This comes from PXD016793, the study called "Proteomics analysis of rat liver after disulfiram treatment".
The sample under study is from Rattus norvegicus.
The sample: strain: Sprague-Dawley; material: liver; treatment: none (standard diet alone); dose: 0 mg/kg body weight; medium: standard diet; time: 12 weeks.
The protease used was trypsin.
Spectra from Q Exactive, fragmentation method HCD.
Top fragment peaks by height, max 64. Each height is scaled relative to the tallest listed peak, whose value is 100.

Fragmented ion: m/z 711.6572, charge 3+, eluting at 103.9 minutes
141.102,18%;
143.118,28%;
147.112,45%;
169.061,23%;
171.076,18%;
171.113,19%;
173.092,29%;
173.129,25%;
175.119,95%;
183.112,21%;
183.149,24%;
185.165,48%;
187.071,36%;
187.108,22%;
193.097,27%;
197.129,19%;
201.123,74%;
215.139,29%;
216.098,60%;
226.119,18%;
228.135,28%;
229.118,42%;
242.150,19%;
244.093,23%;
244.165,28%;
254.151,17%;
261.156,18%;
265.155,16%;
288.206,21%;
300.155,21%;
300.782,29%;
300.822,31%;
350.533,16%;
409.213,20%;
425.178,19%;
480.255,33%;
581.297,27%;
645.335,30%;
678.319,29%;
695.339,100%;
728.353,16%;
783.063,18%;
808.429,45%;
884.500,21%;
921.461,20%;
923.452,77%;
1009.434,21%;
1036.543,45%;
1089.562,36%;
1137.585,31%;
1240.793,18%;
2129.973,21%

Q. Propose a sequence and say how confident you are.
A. {"SQEQM(+15.99)DNFTLDINTAYAR": "99%"}

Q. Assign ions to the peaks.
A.
| m/z | ion |
|---|---|
| 175.119 | y1+ |
| 216.098 | b2+ |
| 409.213 | y3+ |
| 480.255 | y4+ |
| 581.297 | y5+ |
| 678.319 | y6-NH3+ |
| 695.339 | y6+ |
| 808.429 | y7+ |
| 923.452 | y8+ |
| 1036.543 | y9+ |
| 1137.585 | y10+ |